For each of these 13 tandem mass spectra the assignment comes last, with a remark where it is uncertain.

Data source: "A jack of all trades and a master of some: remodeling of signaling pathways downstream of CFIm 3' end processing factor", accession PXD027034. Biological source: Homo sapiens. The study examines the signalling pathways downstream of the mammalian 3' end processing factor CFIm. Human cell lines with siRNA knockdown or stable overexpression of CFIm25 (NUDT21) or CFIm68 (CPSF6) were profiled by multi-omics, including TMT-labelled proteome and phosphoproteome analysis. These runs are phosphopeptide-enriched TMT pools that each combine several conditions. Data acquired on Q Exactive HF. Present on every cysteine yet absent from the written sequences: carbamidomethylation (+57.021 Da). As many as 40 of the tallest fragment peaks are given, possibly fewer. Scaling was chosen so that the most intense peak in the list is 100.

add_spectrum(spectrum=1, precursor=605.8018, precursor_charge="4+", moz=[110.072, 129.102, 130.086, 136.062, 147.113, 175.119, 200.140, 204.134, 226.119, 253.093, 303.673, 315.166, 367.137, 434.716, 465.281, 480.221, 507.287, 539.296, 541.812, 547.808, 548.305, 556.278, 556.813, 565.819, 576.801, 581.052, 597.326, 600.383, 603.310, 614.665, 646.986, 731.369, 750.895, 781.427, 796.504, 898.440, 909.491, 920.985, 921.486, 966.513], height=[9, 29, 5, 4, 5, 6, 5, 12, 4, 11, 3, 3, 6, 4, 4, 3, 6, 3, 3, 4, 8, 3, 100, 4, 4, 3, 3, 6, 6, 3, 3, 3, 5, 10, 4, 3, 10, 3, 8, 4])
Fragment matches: no ion series assigned
Proposed sequence: unidentified

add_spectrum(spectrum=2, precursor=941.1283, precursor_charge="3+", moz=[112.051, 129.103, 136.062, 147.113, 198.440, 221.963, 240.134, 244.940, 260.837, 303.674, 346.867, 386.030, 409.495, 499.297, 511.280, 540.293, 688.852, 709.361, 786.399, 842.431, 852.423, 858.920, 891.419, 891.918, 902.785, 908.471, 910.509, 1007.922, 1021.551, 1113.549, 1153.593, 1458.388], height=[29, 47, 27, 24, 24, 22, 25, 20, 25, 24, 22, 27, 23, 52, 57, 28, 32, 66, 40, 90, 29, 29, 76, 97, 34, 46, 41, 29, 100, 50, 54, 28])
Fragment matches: no ion series assigned
Proposed sequence: no peptide assigned

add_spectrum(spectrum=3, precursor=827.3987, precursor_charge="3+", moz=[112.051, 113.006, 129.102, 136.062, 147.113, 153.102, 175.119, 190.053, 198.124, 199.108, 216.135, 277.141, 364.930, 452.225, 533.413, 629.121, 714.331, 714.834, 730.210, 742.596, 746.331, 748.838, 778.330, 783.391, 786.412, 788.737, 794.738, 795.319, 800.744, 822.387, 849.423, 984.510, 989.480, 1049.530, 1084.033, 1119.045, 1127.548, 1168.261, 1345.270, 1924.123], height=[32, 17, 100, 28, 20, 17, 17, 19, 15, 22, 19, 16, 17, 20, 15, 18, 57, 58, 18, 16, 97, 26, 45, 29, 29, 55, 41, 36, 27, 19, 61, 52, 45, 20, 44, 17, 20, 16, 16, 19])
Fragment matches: no ion series assigned
Proposed sequence: none found

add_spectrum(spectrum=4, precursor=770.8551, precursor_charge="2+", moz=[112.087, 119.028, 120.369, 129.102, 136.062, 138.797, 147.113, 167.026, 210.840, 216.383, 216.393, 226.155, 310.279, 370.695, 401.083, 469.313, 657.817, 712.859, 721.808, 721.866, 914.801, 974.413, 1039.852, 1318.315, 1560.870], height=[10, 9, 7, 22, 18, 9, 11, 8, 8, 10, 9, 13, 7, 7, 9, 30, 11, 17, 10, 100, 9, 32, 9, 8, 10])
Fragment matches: no ion series assigned
Proposed sequence: unidentified

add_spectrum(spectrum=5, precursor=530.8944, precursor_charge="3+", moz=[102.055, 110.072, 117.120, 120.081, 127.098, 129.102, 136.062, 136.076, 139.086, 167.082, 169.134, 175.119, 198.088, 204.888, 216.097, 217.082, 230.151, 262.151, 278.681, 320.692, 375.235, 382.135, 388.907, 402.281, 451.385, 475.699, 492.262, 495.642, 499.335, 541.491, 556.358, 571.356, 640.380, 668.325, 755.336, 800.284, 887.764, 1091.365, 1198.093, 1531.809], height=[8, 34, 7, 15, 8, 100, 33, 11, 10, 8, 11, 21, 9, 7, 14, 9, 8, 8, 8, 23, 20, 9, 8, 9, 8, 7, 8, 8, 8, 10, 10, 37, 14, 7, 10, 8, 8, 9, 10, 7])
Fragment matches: no ion series assigned
Proposed sequence: unassigned

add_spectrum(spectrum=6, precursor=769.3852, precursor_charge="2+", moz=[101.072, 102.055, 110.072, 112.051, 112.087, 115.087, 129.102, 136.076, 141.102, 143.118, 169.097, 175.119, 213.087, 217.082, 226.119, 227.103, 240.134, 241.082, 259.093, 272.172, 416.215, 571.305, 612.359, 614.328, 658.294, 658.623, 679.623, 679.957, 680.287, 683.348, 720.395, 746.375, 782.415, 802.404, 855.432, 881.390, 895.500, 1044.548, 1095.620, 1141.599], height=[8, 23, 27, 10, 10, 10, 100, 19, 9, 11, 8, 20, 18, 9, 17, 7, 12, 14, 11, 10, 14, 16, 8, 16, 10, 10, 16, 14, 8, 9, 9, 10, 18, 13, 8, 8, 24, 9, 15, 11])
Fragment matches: 175.12 is y1 +R | 416.22 is y4 +GPS | 614.33 is y6 +PT | 217.08 is b2 +TD | 683.35 is y7-H3PO4 | 782.42 is y8-H3PO4 | 895.50 is y9-H3PO4 | 1095.62 is y11-H3PO4 | 612.36 is y12-H3PO4^2+ | 720.40 is prec-H3PO4^2+ | 112.09 is imm R-NH3
Proposed sequence: TDKSILVS[Phospho]PTGPSR
Est. probability: 98%
Formula: C62H109N18O25P
Bond coverage: 4 of 13
Protein: Ribosomal RNA processing protein 1 homolog B (RRP1B, Q14684)
Position in protein: 699-712
Taxon: Homo sapiens
Order not shown by the fragments: T1-D2, K3-S8, P9-T10, G11-S13

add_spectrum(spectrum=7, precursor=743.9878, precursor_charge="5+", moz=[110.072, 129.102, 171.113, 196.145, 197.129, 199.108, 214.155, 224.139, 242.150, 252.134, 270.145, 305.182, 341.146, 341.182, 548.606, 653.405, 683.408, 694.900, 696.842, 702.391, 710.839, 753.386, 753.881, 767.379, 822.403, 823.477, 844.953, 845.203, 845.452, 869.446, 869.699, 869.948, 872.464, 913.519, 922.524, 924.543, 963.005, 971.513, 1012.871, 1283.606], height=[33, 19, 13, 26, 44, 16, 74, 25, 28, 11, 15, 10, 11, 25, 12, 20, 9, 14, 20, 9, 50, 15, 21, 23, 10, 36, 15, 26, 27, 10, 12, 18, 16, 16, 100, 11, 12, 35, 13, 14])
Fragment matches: no ion series assigned
Proposed sequence: no confident match

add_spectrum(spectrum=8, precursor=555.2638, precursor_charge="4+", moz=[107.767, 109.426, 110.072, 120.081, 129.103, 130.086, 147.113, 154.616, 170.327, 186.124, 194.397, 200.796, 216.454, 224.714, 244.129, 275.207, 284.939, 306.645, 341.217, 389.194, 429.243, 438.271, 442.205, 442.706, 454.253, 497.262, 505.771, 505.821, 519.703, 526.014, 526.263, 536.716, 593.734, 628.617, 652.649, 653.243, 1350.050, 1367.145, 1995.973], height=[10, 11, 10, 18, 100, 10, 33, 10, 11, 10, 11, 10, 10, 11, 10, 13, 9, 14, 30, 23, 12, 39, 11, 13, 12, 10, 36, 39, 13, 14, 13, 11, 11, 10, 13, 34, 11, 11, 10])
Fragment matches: no ion series assigned
Proposed sequence: none found

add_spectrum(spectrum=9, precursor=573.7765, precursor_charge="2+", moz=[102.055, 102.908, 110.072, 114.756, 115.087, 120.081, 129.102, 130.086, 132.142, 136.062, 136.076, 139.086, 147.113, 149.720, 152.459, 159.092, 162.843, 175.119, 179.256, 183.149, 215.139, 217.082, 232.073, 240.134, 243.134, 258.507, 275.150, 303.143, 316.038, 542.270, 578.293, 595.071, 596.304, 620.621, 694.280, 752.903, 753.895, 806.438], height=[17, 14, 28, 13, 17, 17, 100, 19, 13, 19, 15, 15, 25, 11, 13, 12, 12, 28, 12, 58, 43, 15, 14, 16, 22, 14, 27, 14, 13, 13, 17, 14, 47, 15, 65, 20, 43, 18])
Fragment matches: no ion series assigned
Proposed sequence: no confident match

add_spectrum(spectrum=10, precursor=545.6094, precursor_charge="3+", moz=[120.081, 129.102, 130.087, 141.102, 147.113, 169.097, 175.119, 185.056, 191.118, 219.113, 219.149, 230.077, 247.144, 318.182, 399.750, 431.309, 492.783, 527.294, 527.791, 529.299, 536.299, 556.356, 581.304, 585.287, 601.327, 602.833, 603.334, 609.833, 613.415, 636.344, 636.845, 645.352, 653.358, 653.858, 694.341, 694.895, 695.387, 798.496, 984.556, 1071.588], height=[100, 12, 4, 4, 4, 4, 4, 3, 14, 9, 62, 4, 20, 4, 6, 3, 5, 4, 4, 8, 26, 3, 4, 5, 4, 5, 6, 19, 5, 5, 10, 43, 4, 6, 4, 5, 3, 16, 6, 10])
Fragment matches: no ion series assigned
Proposed sequence: none found

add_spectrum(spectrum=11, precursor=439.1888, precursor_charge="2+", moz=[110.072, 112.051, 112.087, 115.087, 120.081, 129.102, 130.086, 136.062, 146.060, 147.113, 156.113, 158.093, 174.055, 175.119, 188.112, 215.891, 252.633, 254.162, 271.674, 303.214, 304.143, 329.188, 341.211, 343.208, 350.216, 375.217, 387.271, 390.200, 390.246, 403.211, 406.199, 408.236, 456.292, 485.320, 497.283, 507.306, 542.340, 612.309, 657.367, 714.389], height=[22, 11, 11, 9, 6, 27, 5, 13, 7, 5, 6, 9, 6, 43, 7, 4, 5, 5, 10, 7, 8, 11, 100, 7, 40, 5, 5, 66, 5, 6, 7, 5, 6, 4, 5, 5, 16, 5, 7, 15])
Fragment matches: no ion series assigned
Proposed sequence: not identified

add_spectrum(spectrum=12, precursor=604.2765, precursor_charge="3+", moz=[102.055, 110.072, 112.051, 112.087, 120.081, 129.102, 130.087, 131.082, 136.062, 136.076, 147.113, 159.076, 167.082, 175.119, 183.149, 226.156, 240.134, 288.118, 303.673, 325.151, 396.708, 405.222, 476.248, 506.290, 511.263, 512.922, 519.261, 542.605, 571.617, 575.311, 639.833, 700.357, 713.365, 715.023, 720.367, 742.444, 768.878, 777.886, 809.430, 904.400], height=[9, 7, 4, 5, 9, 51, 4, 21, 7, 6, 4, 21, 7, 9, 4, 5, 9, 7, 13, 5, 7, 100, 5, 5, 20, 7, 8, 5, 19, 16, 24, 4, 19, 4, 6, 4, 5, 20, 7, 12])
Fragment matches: 175.12 is y1 +R | 159.08 is b2 +SA | 288.12 is b3 +E | 904.40 is b8 | 809.43 is y7-H3PO4 | 405.22 is y7-H3PO4^2+ | 511.26 is y9-H3PO4^2+ | 575.31 is y10-H3PO4^2+ | 639.83 is y11-H3PO4^2+ | 713.37 is y12-H3PO4^2+ | 777.89 is y13-H3PO4^2+ | 131.08 is a2 | 571.62 is prec-H3PO4^3+ | 226.16 is internal KP | 102.06 is imm E | 112.09 is imm R-NH3 | 120.08 is imm F
Proposed sequence: SAEFEKPDPTRNPS[Phospho]R
Est. probability: 50%
Competing matches: SAEFEKPDPT[Phospho]RNPSR (50%)
Protein: Zinc finger CCHC domain-containing protein 17 (ZCCHC17, Q9NP64)
Position in protein: 170-184
Taxon: Homo sapiens

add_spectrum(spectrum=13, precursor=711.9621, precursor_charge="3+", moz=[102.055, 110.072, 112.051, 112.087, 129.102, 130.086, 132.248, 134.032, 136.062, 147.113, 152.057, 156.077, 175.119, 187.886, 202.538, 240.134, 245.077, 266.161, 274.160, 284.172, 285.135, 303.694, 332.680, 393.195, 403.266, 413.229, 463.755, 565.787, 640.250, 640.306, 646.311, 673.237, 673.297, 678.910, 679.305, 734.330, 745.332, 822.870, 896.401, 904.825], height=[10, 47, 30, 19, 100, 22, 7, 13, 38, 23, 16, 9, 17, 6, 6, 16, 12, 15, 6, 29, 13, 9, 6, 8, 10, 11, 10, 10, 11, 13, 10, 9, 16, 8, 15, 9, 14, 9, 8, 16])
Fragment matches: no ion series assigned
Proposed sequence: no peptide assigned